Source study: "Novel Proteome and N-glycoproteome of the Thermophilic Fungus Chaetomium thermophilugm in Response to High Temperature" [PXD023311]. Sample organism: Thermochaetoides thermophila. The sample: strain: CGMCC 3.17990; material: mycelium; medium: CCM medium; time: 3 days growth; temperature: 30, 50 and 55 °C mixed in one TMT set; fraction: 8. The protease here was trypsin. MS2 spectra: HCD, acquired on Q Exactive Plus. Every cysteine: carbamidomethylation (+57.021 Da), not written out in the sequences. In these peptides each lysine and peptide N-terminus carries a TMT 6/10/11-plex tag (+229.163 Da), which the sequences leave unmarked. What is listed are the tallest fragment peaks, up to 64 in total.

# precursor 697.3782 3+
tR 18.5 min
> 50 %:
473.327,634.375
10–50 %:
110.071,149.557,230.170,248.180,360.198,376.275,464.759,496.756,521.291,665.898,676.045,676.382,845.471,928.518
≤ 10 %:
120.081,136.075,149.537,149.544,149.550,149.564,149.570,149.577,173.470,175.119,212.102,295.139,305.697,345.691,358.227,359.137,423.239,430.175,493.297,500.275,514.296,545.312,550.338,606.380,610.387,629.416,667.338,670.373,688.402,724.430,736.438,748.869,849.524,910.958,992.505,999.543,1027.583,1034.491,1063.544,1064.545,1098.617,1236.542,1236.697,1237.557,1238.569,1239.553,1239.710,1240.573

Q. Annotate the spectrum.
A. y1 = 376.275; y2 = 473.327; y3 = 610.387; y3^2 = 305.697; y4 = 724.430; y6 = 928.518; y6^2 = 464.759; y7 = 1027.583; y7^2 = 514.296; y8 = 1098.617; b1 = 358.227; b2 = 521.291; b3 = 634.375; b5 = 845.471; b6 = 992.505; b7 = 1063.544; b7-64 = 999.543; a2 = 493.297; a3 = 606.380; precursor-64^3 = 676.045; internal PN = 212.102; internal PNM(ox) = 359.137; internal PNM(ox)A = 430.175; immonium H = 110.071; immonium F = 120.081; immonium Y = 136.075; cleaved tag = 230.170; precursor-64^3 iso1 = 676.382; b7 iso1 = 1064.545

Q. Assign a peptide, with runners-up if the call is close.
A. QYLPNM(ox)AVGFNHPK (prob. 0.99)